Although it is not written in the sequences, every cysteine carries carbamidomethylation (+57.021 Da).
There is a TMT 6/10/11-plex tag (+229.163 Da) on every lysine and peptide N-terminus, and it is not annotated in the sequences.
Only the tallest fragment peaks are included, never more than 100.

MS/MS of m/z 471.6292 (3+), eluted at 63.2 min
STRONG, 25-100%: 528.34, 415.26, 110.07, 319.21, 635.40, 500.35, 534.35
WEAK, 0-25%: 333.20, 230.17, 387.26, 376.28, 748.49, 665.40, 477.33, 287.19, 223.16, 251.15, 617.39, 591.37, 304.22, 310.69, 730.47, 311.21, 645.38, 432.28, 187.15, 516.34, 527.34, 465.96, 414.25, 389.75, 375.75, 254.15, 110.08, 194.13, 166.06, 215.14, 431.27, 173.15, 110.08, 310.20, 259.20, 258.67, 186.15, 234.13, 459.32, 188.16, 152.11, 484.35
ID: GQLHLTGTK
Reliability: 99%
Precursor error: +7.4 ppm
Explained intensity: 85%
Bonds covered: 8 of 8
Organism: Desulfitobacterium hafniense
Residues whose order the peaks leave open: none
Peaks accounted for: imm(H) = 110.07, int LT-CO = 187.15, int LT = 215.14, int LH-CO = 223.16, tag ion = 230.17, int LH = 251.15, y3-H2O 2+ = 258.67, a1 = 259.20, b1 = 287.19, b4 2+ = 333.20, y1 = 376.28, a2 = 387.26, b5 2+ = 389.75, b2 = 415.26, b6-H2O 2+ = 431.27, y2-H2O = 459.32, y2 = 477.33, a3 = 500.35, y3-H2O = 516.34, b3 = 528.34, y3 = 534.35, y4-H2O = 617.39, y4 = 635.40, b4 = 665.40, y5-H2O = 730.47, y5 = 748.49

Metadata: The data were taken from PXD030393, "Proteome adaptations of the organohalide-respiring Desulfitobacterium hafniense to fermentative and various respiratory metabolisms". Derived from Desulfitobacterium hafniense DCB-2. The sample: strain: DCB-2; material: cells; extract: OFF-Gel peptide fraction; fraction: 12. The proteins had been digested by trypsin. Mass spectrometer: Orbitrap Fusion Lumos. Fragmentation method: HCD.